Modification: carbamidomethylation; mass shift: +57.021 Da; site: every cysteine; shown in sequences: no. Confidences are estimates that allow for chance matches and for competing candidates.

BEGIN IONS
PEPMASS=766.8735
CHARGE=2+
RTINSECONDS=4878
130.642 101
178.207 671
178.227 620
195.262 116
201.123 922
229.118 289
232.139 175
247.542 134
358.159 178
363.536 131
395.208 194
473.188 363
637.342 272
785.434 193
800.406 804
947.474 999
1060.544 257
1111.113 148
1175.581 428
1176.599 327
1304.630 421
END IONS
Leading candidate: DLEDLFYK[GG]YGR - near certain, 99%
PTMs: a diglycine remnant of ubiquitin on K8 | Molecular formula: C70H101N17O22 | Theoretical neutral mass: 1531.7307 Da | Precursor mass error: +1.1 ppm | Intensity explained: 68% | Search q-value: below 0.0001 | Source protein: Serine/arginine-rich splicing factor 9 (SRSF9, Q13242) | Order not fixed by the main ion series: D1-L2, G10-R11
Peak identities: a2 = 201.12, b2 = 229.12, y2 = 232.14, b3 = 358.16, y3 = 395.21, b4 = 473.19, y4 = 637.34, y5 = 800.41, y6 = 947.47, y7 = 1060.54, y8 = 1175.58, y9 = 1304.63

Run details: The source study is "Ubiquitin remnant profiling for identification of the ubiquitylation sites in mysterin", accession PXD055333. Sample source (organism): Homo sapiens. The protein sample was treated with trypsin for digestion. MS instrument: Orbitrap Fusion Lumos | fragmentation: HCD.